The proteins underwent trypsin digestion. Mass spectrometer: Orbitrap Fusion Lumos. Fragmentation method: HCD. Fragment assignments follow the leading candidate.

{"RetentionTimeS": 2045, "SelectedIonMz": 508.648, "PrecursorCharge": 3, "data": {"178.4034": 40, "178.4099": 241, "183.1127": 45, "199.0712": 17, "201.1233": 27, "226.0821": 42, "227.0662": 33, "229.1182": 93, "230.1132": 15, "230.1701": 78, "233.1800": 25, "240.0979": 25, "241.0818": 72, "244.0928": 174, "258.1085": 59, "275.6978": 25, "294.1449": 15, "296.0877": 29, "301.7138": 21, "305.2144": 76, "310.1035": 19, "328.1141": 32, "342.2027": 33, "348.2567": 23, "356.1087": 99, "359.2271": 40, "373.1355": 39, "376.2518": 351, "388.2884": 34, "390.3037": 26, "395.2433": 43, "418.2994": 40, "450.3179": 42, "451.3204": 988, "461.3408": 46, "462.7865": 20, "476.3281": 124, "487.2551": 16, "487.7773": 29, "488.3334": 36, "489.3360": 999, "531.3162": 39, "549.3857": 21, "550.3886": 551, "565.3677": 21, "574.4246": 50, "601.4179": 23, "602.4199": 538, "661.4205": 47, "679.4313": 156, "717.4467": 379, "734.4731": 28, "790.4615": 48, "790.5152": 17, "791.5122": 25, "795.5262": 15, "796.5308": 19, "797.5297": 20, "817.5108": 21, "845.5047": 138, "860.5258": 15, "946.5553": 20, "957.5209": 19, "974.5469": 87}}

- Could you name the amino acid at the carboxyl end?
  Lysine, symbol K.

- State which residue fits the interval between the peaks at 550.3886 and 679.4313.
  Spacing 129.0427 -> glutamate (E), residue mass 129.0426.

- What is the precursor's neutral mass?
  The neutral mass is 1522.922 Da, from (m/z − 1.00728) × 3.

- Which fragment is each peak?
  b2 489.34, y1 451.32, y2 550.39, b3 602.42, b4 717.45, b1 376.25, internal DQ 244.09, y3 679.43, b5 845.50, internal ID 229.12, b6 974.55, cleaved tag 305.21, internal QE 258.11, a3 574.42, y4-NH3 790.46, y3-H2O 661.42, a2 461.34, y4-H2O^2 395.24, internal DQE 373.14, internal LID 342.20, internal ID-CO 201.12, internal QE-H2O 240.10, y2^2 275.70, a1 348.26, a5 817.51, a6 946.56, b6-NH3 957.52, internal QE-CO 230.11

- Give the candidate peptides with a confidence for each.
  1) [TMTpro]-ALIDQEVK[TMTpro] [0.99]